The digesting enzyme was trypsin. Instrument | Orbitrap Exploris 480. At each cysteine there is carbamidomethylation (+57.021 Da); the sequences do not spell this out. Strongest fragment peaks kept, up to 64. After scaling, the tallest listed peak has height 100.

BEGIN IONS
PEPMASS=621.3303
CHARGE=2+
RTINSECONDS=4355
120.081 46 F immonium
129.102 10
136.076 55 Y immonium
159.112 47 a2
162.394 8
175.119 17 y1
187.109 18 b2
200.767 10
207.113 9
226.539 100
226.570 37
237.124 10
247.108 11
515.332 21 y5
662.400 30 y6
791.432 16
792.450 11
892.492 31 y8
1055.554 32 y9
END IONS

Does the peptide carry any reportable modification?
Modifications to report: none.

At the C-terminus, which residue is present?
It is arginine (R).

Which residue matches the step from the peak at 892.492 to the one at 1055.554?
The difference is 163.062, which corresponds to tyrosine (Y), residue mass 163.063.

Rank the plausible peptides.
1. SVYTEFGLIGR, probability 0.99